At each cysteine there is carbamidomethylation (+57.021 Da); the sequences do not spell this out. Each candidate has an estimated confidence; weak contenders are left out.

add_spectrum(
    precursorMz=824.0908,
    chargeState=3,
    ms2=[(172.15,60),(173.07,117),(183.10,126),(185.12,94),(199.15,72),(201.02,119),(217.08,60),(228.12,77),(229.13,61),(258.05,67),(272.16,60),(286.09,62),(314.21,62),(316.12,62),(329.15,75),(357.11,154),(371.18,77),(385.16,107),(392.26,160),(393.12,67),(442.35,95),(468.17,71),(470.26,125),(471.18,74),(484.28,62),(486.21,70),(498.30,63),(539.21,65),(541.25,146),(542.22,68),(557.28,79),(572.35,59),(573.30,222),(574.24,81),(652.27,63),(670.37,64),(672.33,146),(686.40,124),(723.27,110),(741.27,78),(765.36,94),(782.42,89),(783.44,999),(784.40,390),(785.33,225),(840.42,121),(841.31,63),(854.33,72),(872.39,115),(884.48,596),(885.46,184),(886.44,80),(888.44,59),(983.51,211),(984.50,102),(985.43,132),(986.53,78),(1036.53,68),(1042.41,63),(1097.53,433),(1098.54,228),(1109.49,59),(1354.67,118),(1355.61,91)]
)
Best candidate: EAPGMALAMLMGSLNVTPLGMLSR[Label:13C(6)15N(4)] (prob. 0.99)
Modifications: a heavy SILAC label on R24
Monoisotopic mass: 2469.2491 Da
Observed mass: 2469.251 Da
Order taken from the database: E1-A2, P3-M5, G12-L14, G20-M21
Annotation: 185.12 y_1 | 272.16 y_2 | 385.16 y_3 | 573.30 y_5 | 686.40 y_6 | 783.44 y_7 | 392.26 y_7^2+ | 884.48 y_8 | 983.51 y_9 | 1097.53 y_10 | 1354.67 y_13 | 201.02 b_2 | 486.21 b_5 | 557.28 b_6 | 670.37 b_7 | 741.27 b_8 | 872.39 b_9 | 985.43 b_10 | 498.30 y_4-H2O | 765.36 y_7-H2O | 183.10 b_2-H2O | 468.17 b_5-H2O | 539.21 b_6-H2O | 652.27 b_7-H2O | 723.27 b_8-H2O | 854.33 b_9-H2O | 173.07 a_2 | 574.24 y_5 isotope | 784.40 y_7 isotope | 885.46 y_8 isotope | 984.50 y_9 isotope | 986.53 b_10 isotope | 1098.54 y_10 isotope | 1355.61 y_13 isotope

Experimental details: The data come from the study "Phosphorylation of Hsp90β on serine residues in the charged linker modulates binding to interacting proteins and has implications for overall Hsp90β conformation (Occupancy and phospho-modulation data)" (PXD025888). The sample material stems from Homo sapiens. The data come from Orbitrap Fusion. MS2 resolution: low (0.5 m/z tolerance).